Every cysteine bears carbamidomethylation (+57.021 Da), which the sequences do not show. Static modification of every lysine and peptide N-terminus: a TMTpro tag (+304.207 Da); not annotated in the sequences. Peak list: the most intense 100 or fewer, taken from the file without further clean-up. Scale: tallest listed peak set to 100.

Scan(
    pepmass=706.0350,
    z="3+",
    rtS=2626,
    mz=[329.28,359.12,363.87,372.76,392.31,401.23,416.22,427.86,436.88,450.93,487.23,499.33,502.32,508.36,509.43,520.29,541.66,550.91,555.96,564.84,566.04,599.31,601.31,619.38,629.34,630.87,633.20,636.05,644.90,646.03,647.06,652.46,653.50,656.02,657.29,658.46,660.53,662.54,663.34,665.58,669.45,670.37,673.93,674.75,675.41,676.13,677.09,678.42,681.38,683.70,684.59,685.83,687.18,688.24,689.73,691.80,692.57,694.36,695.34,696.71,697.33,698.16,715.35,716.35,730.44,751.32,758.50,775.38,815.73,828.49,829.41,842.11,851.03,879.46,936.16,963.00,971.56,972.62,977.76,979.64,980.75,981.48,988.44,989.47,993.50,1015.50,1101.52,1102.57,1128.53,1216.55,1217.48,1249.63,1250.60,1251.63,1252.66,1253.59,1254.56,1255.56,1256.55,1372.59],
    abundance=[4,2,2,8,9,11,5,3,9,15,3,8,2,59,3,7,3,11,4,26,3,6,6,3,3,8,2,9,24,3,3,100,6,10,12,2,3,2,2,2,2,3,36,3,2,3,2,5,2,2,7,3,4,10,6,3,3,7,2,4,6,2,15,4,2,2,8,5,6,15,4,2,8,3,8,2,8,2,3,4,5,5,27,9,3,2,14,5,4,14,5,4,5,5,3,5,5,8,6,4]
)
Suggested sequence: SQHSGVDICINNAGLAR
How sure: 0.99
Formula: C81[13C]7H147N27[15N]2O29S
Error: +0.8 ppm
Explained intensity: 44%
Cleavages seen: 14 of 16
Protein: Dehydrogenase/reductase SDR family member 11 (DHRS11, Q6UWP2)
Residues: 86-102
Order taken from the database: S1-Q2, L15-A16
Peak annotations: b7++ at 508.36; y9 at 988.44; b8++ at 564.84; b9++ at 644.90; y7 at 715.35; y8 at 828.49; b6++ at 450.93; y10 at 1101.52; y11 at 1216.55; b3 at 657.29; b5++ at 401.23; b1 or b5-H2O++ at 392.31; b9-H2O++ at 636.05; y9 isotope at 989.47; b16++ at 971.56; b2 at 520.29; y7-H2O at 697.33; y6 at 601.31; y4 at 416.22; y11 isotope at 1217.48; y10 isotope at 1102.57; y13 at 1372.59; y8 isotope at 829.41; b8 at 1128.53; y5 at 487.23; a3 at 629.34; b14++ at 879.46; y3 at 359.12; y14++ at 730.44; b7 at 1015.50; b2-H2O at 502.32; y7-H2O isotope at 698.16

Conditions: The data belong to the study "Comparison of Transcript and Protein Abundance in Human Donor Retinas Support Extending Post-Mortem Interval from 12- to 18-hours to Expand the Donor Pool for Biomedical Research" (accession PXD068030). Sample from Homo sapiens. Protease for the digest: trypsin. Fragmentation by CID; spectra measured on Orbitrap Eclipse. Fragment masses are of low resolution, good to about 0.5 m/z.